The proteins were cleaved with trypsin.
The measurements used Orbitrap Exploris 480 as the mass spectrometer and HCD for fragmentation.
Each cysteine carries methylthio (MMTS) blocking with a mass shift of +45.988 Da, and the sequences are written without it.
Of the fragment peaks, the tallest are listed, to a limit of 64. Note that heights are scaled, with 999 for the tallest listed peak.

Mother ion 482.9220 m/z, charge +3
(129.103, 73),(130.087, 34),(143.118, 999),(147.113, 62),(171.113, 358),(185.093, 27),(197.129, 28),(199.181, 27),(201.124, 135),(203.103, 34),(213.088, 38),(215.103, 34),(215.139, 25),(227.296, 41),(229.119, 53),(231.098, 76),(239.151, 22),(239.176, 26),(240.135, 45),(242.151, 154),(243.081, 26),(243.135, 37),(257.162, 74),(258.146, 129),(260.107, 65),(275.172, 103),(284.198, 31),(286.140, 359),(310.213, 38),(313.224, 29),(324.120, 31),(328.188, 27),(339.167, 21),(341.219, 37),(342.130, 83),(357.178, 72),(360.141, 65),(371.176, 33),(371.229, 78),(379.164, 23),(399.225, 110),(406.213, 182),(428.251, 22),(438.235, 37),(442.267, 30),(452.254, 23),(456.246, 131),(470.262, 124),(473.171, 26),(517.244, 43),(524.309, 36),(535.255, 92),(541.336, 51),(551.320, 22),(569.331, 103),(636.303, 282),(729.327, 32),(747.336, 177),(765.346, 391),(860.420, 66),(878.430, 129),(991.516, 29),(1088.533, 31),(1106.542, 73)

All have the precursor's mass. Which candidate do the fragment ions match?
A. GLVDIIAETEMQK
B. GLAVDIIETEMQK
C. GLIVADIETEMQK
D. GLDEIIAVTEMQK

B - GLAVDIIETEMQK.

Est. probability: 0.99
Ions assigned: 143.118 [a2+], 765.346 [y6+], 286.140 [int AVD], 171.113 [b2+], 636.303 [y5+], 406.213 [y3+], 747.336 [y6-H2O+], 242.151 [b3+], 201.124 [int DI-CO], 456.246 [b5+], 258.146 [y2-NH3+], 878.430 [y7+], 399.225 [int LAVD], 275.172 [y2+], 569.331 [b6+], 535.255 [y4+], 342.130 [int ETE-H2O], 231.098 [int ET], 257.162 [y2-H2O+], 129.103 [y1-H2O+], 1106.542 [y9+], 860.420 [y7-H2O+], 360.141 [int ETE], 260.107 [int MQ], 147.113 [y1+], 229.119 [int DI], 541.336 [a6+], 517.244 [y4-H2O+], 213.088 [int ET-H2O], 438.235 [b5-H2O+], 243.135 [int IE], 341.219 [b4+], 215.103 [int VD], 130.087 [y1-NH3+], 203.103 [int ET-CO], 1088.533 [y9-H2O+], 284.198 [int LAV], 313.224 [a4+], 991.516 [y8+], 328.188 [int VDI], 215.139 [int IE-CO], 551.320 [b6-H2O+], 428.251 [a5+]